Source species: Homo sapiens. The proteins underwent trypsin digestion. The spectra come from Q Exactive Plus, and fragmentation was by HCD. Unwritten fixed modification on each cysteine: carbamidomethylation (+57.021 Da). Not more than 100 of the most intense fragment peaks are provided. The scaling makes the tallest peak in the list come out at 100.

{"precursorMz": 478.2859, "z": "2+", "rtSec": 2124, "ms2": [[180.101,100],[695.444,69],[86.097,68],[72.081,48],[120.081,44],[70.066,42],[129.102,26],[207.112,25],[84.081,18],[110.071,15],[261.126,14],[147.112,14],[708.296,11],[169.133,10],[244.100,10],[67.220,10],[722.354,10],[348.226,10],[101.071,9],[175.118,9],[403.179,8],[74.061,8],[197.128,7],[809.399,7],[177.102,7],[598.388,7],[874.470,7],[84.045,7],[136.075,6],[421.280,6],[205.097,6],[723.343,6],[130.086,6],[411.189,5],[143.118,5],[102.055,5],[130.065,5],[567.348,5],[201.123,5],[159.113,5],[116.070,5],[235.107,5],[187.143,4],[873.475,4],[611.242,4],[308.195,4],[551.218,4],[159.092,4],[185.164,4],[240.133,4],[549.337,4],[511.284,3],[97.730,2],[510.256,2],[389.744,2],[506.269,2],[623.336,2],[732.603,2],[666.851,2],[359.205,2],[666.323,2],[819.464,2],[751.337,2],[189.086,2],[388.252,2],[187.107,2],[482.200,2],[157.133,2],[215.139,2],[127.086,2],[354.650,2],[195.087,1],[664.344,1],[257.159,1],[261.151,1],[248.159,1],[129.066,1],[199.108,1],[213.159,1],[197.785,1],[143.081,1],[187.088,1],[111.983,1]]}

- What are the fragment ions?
  y1 at 147.112, y3 at 388.252, y5 at 598.388, y6 at 695.444, y6(2+) at 348.226, b2 at 261.126, y1-18 at 129.102, y1-17 at 130.086, y2-18 at 257.159, b2-64 at 197.128, PPL internal at 308.195, PPLI internal at 421.280, PPLIQ internal at 549.337, imm. P at 70.066, imm. Q-17 at 84.045, imm. K-17 at 84.081, imm. L/I at 86.097, imm. Q at 101.071

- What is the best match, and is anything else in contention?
  LM(ox)PPLIQK
Probability: 90%

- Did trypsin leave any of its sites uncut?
  Zero missed sites.